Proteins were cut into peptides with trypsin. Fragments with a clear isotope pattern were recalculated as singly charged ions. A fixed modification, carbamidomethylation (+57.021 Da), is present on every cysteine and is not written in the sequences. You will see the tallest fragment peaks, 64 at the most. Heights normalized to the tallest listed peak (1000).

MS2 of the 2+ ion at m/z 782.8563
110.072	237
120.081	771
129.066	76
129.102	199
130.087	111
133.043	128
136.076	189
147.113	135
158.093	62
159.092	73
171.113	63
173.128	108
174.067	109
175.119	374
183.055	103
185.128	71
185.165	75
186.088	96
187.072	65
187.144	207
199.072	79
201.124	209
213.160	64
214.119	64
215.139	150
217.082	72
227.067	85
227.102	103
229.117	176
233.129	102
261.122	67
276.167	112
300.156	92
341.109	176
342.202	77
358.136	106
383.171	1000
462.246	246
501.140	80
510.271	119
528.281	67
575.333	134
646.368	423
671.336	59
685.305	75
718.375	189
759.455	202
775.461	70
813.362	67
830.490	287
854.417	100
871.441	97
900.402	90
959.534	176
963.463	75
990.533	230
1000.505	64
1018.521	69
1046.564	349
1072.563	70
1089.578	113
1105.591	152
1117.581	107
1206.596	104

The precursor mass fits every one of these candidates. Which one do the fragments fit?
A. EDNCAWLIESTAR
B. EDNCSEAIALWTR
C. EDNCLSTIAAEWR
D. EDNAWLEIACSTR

EDNCSEAIALWTR, option B.

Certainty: very strong
Annotated peaks: y1 175.119 | y2 276.167 | y3 462.246 | y4 575.333 | y5 646.368 | y6 759.455 | y7 830.490 | y8 959.534 | y9 1046.564 | y10 1206.596 | y1-NH3 158.093 | b2-H2O 227.067 | b3-H2O 341.109 | b4-H2O 501.140 | a2 217.082 | imm C(cam) 133.043 | imm W 159.092